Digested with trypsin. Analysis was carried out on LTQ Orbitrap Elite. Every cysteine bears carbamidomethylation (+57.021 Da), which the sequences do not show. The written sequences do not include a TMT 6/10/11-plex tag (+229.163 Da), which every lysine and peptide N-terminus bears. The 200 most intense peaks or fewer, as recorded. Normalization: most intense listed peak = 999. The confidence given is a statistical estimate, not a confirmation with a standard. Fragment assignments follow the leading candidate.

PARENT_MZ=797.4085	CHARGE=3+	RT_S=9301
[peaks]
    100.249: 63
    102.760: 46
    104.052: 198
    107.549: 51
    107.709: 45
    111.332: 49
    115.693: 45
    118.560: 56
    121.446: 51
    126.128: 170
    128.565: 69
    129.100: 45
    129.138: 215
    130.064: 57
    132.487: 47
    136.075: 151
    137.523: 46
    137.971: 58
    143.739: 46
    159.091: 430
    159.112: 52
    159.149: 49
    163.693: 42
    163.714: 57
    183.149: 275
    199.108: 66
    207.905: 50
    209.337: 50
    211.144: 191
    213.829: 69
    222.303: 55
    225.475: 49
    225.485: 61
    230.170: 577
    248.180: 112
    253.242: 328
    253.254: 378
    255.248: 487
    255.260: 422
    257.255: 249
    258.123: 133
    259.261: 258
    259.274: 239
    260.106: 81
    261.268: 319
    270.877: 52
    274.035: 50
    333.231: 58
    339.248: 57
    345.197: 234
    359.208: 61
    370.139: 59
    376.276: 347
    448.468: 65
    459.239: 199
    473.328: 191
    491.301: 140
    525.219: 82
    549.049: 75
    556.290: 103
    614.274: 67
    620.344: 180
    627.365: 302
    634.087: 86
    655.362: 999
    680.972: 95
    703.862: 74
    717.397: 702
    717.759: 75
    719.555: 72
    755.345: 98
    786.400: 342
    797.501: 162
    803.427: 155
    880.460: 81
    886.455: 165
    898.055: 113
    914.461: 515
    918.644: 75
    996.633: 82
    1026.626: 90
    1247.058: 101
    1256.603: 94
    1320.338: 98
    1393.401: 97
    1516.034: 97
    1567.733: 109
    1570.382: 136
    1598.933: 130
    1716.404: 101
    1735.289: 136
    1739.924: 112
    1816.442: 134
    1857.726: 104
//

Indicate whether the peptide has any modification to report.
Affirmative: deamidation on N1.

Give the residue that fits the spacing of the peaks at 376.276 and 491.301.
They sit 115.025 apart, and that matches aspartate (D) (residue mass 115.027).

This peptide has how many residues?
The peptide has 17 residues.

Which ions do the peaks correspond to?
y1 +K at 376.276 | y2 +D at 491.301 | y3 +E at 620.344 | y4 +P at 717.397 | y5 +Y at 880.460 | b1 +N(+0.98) at 345.197 | b3 +GG at 459.239 | b4 +P at 556.290 | b5 +V at 655.362 | b6 +M at 786.400 | b7 +Q at 914.461 | a5 at 627.365 | Imm-M at 104.052 | Imm-Y at 136.075 | Imm-W at 159.091 | intact tag at 230.170 | reporter at 126.128 | reporter at 129.138

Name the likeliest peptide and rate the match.
- N(+0.98)GGPVMQPLWAEYPEDK, probability 99%

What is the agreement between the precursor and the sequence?
Calc. m/z 797.4083, error +0.3 ppm.

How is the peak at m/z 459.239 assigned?
m/z: 459.239 | Ion: b3 | Description: the first 3 residues (NGG), charge 1+

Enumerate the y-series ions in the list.
y1, y2, y3, y4 and y5.